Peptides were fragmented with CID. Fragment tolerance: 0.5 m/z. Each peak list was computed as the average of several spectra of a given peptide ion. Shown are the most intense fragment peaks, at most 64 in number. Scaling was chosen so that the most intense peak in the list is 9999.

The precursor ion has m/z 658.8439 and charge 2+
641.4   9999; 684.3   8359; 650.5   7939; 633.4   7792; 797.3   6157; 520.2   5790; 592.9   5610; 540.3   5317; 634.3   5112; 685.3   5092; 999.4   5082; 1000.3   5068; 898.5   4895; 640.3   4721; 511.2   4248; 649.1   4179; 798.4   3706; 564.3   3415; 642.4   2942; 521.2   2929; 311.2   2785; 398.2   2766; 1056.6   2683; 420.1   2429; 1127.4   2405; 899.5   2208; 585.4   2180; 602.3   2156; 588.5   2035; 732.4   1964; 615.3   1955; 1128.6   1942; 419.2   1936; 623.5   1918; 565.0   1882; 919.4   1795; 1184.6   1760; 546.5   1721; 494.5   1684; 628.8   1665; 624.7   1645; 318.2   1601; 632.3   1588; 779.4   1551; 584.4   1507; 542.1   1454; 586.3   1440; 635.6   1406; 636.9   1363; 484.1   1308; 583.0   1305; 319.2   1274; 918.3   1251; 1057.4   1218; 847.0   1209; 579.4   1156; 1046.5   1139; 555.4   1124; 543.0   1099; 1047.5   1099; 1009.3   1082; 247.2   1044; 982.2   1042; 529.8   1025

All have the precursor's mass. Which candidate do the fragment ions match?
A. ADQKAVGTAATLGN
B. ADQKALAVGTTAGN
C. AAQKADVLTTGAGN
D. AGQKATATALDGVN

Answer: C
b and y ions matched to peaks: 6 for A, 8 for B, 19 for C and 6 for D.

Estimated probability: 99%
Explained peaks: b7 684.3; y7 633.4; b8 797.3; y6 520.2; b13^2+ 592.9; b10 999.4; b9 898.5; b8 iso1 798.4; b12^2+ 564.3; b11 1056.6; b12 1127.4; b9 iso1 899.5; b6 585.4; y8 732.4; y7-H2O 615.3; b12 iso1 1128.6; y5 419.2; y13^2+ 623.5; b13 1184.6; y4 318.2; b8-H2O 779.4; y10 918.3; b11 iso1 1057.4; y11 1046.5